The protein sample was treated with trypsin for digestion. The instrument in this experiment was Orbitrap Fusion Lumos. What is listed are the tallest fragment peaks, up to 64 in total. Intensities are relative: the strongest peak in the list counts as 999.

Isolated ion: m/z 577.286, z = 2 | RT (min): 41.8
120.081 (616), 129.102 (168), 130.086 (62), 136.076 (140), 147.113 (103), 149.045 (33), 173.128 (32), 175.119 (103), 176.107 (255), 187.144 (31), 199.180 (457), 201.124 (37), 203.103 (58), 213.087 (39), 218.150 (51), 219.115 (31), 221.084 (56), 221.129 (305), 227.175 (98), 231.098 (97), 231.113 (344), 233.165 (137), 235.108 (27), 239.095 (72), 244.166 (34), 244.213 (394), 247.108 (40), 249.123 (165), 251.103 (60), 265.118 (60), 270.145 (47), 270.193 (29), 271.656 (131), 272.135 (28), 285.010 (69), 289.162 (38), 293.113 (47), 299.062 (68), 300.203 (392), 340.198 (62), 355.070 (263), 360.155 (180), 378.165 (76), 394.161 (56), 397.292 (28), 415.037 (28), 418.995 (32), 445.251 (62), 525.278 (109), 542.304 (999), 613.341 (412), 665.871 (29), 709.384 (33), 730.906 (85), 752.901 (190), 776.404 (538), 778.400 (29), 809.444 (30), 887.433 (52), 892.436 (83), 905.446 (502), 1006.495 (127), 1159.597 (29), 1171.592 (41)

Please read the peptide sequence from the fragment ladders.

For the precursor at m/z 577.286 in charge state 2+, the neutral mass is 1152.557 Da.

Reading from the C-terminal end, the y series starts at water plus a proton (19.018):
y1 175.119: +156.101 = R
y2 289.162: +114.043 = N
y ion 445.251: +156.089 = possibly R, or G + V
y ion 542.304: +97.053 = P
y ion 613.341: +71.037 = A
y ion 776.404: +163.063 = Y
y ion 905.446: +129.042 = E
y ion 1006.495: +101.049 = T
What is left from the last y ion to MH+: 147.07 = F

Stepping through the b ions from the N-terminus, beginning from a proton (1.007):
b2 249.123: +248.116 = possibly F + T
b3 378.165: +129.042 = E

What the steps support is FTEYAP(156.089 Da)NR; they leave the rest open.

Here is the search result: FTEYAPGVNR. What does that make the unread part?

GV accounts for the 156.089 gap (calc. 156.090).
Calculated mass 1152.556 Da; observed 1152.557 Da.

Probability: 99%
Fragment ions: y5 = 542.30, immonium F = 120.08, y7 = 776.40, y8 = 905.45, y6 = 613.34, b2-H2O = 231.11, a2 = 221.13, b3-H2O = 360.16, b2 = 249.12, immonium Y = 136.08, y5²⁺ = 271.66, y9 = 1006.50, y5-NH3 = 525.28, y1 = 175.12, int(TE) = 231.10, b3 = 378.17, y4 = 445.25, int(EY-CO) = 265.12, int(TE-CO) = 203.10, int(TEY) = 394.16, y8-H2O = 887.43, int(EY) = 293.11, int(TE-H2O) = 213.09, y2 = 289.16, y2-NH3 = 272.14, int(YA) = 235.11